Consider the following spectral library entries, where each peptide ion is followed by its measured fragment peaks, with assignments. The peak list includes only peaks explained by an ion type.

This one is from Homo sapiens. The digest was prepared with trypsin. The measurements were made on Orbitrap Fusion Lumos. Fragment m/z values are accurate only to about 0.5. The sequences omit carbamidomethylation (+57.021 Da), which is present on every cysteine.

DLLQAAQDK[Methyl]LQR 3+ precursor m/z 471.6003
#1 m/z 201.1 (I=8633) (a2)
#2 m/z 229.1 (I=2808) (b2)
#3 m/z 279.6 (I=817) (y4²⁺)
#4 m/z 303.1 (I=381) (y2)
#5 m/z 342.2 (I=369) (b3)
#6 m/z 399.2 (I=331) (y3-NH3)
#7 m/z 401.2 (I=621) (y6²⁺)
#8 m/z 416.2 (I=476) (y3)
#9 m/z 436.9 (I=2451) (y7²⁺)
#10 m/z 527.7 (I=10000) (y9-H2O²⁺ or y9-NH3²⁺)
#11 m/z 536.4 (I=5786) (y9²⁺)
#12 m/z 558.3 (I=1636) (y4)
#13 m/z 559.4 (I=353) (y4 iso1)
#14 m/z 593.0 (I=7109) (y10²⁺)
#15 m/z 673.2 (I=1046) (y5)
#16 m/z 801.4 (I=809) (y6)
#17 m/z 802.3 (I=383) (y6 iso1)
#18 m/z 872.4 (I=1425) (y7)
#19 m/z 873.5 (I=487) (y7 iso1)
#20 m/z 943.4 (I=2012) (y8)
#21 m/z 944.4 (I=874) (y8 iso1)
Probability: 0.90